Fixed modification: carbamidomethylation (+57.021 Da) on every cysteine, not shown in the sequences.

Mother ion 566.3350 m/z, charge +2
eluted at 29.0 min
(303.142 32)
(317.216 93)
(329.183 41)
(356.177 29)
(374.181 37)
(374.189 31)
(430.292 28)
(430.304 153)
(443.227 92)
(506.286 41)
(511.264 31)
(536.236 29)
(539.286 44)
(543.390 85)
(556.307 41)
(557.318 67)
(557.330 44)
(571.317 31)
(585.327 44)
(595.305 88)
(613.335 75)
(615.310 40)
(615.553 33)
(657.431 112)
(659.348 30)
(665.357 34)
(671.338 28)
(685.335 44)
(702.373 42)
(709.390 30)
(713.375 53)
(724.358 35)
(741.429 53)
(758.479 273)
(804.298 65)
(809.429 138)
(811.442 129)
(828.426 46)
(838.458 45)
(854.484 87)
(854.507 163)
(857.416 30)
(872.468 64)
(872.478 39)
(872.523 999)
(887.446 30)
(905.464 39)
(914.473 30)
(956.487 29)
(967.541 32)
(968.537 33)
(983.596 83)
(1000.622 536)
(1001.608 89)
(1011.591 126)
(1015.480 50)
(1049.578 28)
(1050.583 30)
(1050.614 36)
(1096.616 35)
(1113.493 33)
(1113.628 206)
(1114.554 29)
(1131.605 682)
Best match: MKNTNIIGLK
Confidence: 99%
Chemical formula: C49H90N14O14S | Calculated mass: 1130.6482 Da | Precursor error: +6.4 ppm | Bonds covered: 8 of 9 | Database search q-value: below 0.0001 | Order not fixed by the main ion series: L9-K10
Peak identities: y3 at 317.22, y4 at 430.30, y5 at 543.39, y6 at 657.43, y7 at 758.48, y8 at 872.52, y9 at 1000.62, b3 at 374.19, b8 at 872.47, y8-H2O at 854.51, y9-NH3 at 983.60, b3-H2O at 356.18, b6-NH3 at 685.34, b9-H2O at 967.54, b9-NH3 at 968.54, p-H2O++ at 557.33, int TNI at 329.18, int NTNI at 443.23

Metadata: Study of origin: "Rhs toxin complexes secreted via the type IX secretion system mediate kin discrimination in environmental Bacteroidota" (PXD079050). This one is from Chryseobacterium nematophagum. Recorded for this sample: material: culture supernatant (secreted proteins); time: overnight culture; extract: TCA precipitation. Proteolysis was carried out with trypsin. Instrument | timsTOF HT.